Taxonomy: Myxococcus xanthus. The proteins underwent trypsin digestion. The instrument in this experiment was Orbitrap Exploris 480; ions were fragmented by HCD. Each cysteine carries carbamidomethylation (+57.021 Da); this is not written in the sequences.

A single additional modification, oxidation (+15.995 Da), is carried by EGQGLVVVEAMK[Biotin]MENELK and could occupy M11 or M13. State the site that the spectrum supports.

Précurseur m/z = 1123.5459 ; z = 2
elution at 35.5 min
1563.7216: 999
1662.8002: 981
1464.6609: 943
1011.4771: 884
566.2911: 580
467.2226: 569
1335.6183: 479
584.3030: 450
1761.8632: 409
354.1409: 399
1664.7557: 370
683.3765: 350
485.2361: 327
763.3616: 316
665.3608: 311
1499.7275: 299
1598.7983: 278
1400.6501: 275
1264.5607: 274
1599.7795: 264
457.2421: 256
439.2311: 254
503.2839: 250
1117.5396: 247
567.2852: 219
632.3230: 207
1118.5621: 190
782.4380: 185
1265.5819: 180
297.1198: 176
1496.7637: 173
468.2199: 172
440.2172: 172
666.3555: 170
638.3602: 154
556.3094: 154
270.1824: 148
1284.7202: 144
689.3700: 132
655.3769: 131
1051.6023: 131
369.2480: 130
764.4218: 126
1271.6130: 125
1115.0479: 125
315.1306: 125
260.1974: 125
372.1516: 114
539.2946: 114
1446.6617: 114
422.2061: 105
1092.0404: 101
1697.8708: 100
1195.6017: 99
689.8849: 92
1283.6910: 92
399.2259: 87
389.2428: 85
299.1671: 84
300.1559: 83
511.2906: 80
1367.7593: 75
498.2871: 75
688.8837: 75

The fragment evidence, y6 at 763.3616 and y7 at 1117.5396, agrees with M11 but not with M13. EGQGLVVVEAM[Oxidation]K[Biotin]MENELK, with M11 as the site.

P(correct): 0.90
Fragment ions: 260.20 = y2 | 270.18 = GLV internal | 297.12 = b3-H2O | 300.16 = VEA internal | 315.13 = b3 | 354.14 = b4-H2O | 369.25 = GLVV internal | 372.15 = b4 | 389.24 = y3 | 399.23 = VVEA internal | 457.24 = a5 | 467.22 = b5-H2O | 485.24 = b5 | 503.28 = y4 | 556.31 = a6 | 566.29 = b6-H2O | 567.29 = b6-NH3 | 584.30 = b6 | 632.32 = y5 | 655.38 = a7 | 665.36 = b7-H2O | 666.36 = b7-NH3 | 683.38 = b7 | 763.36 = y6 | 764.42 = b8-H2O | 782.44 = b8 | 1115.05 = precursor-NH3++ | 1117.54 = y7 | 1264.56 = y8 | 1271.61 = y9-CH4SO | 1335.62 = y9 | 1400.65 = y10-CH4SO | 1446.66 = y10-H2O | 1464.66 = y10 | 1499.73 = y11-CH4SO | 1563.72 = y11 | 1598.80 = y12-CH4SO | 1662.80 = y12 | 1697.87 = y13-CH4SO | 1761.86 = y13